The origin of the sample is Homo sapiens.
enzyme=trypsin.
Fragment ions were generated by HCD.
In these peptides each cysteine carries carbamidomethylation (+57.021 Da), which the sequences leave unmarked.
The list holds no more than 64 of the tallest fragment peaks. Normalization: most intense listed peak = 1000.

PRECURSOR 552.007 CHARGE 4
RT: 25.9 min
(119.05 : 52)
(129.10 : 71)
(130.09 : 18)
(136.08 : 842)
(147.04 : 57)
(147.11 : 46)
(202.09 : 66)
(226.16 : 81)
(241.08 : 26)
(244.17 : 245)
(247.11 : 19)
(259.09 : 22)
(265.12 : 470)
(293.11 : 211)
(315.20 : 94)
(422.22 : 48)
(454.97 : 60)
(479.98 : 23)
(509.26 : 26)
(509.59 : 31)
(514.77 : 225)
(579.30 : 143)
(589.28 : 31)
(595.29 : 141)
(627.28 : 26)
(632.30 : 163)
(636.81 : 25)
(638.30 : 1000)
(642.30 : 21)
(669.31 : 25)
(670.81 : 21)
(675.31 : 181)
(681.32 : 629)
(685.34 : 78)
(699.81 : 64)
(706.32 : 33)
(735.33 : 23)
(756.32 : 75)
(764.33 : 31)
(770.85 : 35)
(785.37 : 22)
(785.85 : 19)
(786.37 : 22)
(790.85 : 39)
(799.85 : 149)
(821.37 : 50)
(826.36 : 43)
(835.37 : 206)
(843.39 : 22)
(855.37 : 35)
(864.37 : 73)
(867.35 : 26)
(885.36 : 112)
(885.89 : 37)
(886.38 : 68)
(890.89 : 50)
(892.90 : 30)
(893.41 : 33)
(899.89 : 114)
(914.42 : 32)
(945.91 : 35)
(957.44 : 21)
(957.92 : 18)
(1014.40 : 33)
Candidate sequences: {"YEEEERPN[Deamidated]EIREDAEAPK": "99%"}
Modifications: deamidation on N8; Chemical formula: C92H141N25O38; Share of listed intensity explained: 66%; Backbone bonds with an ion: 11 of 17; Protein's organism: Homo sapiens; Neutral mass: 2203.999 Da
Labelled peaks: y1-H2O = 129.10, y1-NH3 = 130.09, Imm-Y = 136.08, y1 = 147.11, y2-H2O = 226.16, int EE-H2O = 241.08, y2 = 244.17, int EE = 259.09, a2 = 265.12, b2 = 293.11, y3 = 315.20, y13+++ = 509.26, y13+++ iso1 = 509.59, y9++ = 514.77, y10++ = 579.30, y15+++ = 595.29, y11++ = 636.81, y16+++ = 638.30, y17+++ = 681.32, y12++ = 685.34, b15++ = 945.91